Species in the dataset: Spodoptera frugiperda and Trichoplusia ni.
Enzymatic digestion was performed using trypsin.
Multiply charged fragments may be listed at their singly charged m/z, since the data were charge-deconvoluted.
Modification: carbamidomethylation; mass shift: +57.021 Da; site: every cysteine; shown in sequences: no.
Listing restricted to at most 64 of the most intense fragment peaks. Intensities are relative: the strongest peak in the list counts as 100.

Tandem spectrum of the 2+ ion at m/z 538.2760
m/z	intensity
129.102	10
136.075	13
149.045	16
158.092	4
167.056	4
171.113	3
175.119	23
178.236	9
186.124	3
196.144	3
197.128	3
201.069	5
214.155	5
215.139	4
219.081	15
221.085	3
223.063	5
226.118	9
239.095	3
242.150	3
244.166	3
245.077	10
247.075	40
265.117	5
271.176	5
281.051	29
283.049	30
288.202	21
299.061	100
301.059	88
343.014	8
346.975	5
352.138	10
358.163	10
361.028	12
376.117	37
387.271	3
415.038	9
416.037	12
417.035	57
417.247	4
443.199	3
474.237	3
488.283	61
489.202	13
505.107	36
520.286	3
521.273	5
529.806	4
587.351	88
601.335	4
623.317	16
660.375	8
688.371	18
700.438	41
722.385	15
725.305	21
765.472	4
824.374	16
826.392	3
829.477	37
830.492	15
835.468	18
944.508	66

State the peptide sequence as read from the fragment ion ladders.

The precursor at m/z 538.2760 with charge 2+ has a neutral mass of 1074.537 Da.

We read the y series from the C-terminus, starting from water plus a proton (19.018):
y1 175.119: +156.101 = R
y2 288.202: +113.083 = L/I
y3 417.247: +129.045 = E
y4 488.283: +71.036 = A
y5 587.351: +99.068 = V
y6 700.438: +113.087 = L/I
y7 829.477: +129.039 = E
y8 944.508: +115.031 = D
Going from the last y ion to the whole peptide (MH+): 131.04 = M

From a start of one proton (1.007), the b ions read from the N-terminal end:
b2 247.075: +246.068 = a mass that would fit D + M
b3 376.117: +129.042 = E
b4 489.202: +113.085 = L/I

The match is the peptide MDELVAELR. Its calculated mass is 1074.538 Da. Caveat: nothing in these steps tells L from I.

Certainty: almost certain, 99%
Ions assigned: 158.092 -> y1-NH3, 175.119 -> y1, 219.081 -> a2, 247.075 -> b2, 271.176 -> y2-NH3, 288.202 -> y2, 358.163 -> DEL internal, 376.117 -> b3, 417.247 -> y3, 488.283 -> y4, 489.202 -> b4, 587.351 -> y5, 700.438 -> y6, 829.477 -> y7, 944.508 -> y8